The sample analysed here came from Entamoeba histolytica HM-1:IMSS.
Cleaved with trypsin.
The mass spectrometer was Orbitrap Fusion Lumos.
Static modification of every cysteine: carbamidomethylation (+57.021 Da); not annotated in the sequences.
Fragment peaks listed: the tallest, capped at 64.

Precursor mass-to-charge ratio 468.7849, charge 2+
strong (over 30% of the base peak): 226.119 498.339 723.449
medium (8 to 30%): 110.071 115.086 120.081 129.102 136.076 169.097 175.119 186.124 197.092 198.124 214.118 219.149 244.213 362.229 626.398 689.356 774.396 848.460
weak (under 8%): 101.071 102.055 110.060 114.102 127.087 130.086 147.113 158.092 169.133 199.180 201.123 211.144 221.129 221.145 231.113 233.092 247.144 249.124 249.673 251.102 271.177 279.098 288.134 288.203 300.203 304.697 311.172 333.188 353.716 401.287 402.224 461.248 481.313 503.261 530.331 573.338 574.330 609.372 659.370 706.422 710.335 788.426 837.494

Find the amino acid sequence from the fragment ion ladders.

The precursor has m/z 468.7849 and charge 2+, which gives a neutral mass of 935.555 Da.

y series (read from the C-terminus; start 19.018, water plus a proton):
y1 175.119: +156.101 = R
y2 288.203: +113.084 = L/I
y3 401.287: +113.084 = L/I
y4 498.339: +97.052 = P
y5 626.398: +128.059 = Q
y6 723.449: +97.051 = P
y7 837.494: +114.045 = N
From the last y ion up to MH+: 99.07 = V

b series, reading in from the N-terminus, initial value a proton (1.007):
b2 214.118: +213.111 = maybe G + R, or N + V; order not shown
b3 311.172: +97.054 = P

The peptide assignment is VNPQPLLR, for which the calculated mass is 935.555 Da. The masses do not tell L from I, so that choice is not read from the ladders.

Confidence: 99%
Ion assignments: immonium Q (101.071) | y1-NH3 (158.092) | y1 (175.119) | a2 (186.124) | b2-NH3 (197.092) | int PQ-CO (198.124) | int PL (211.144) | b2 (214.118) | int PQ (226.119) | y4²⁺ (249.673) | y2-NH3 (271.177) | y2 (288.203) | b3 (311.172) | y6-NH3²⁺ (353.716) | y6²⁺ (362.229) | y3 (401.287) | y4-NH3 (481.313) | y4 (498.339) | y5-NH3 (609.372) | y5 (626.398) | y6-NH3 (706.422) | y6 (723.449) | y7 (837.494)